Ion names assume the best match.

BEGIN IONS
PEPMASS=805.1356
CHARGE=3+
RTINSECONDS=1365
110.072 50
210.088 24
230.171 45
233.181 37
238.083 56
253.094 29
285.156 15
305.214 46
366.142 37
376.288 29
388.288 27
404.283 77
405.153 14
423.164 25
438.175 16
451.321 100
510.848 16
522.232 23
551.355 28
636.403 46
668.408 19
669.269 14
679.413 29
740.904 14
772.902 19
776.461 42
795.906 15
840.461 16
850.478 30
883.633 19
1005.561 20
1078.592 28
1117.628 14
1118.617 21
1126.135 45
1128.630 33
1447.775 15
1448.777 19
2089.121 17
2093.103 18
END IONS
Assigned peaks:
451.321,y1
883.633,y2
510.848,y3^2+
668.408,y6^2+
1005.561,y12^2+
404.283,b1
551.355,b2
679.413,b3
850.478,b5
1078.592,b7
376.288,a1
285.156,internal GNL
110.072,H immonium
305.214,whole tag
Possible identities: {"[TMTpro]-VFQGNLDNNSHK[TMTpro]K[TMTpro]": "99%"}
Molecular formula: C88[13C]21H176N24[15N]6O30
Calculated mass: 2412.3695 Da
Precursor mass error: +6.4 ppm
Explained intensity: 43%
Bonds covered: 8 of 12
Source protein: Lactadherin (Mfge8, P21956)

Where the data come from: The sample analysed here came from Mus musculus. Sample details: material: heart tissue; fraction: 31. The proteins were cleaved with trypsin. Recorded with HCD fragmentation (instrument: Q Exactive HF).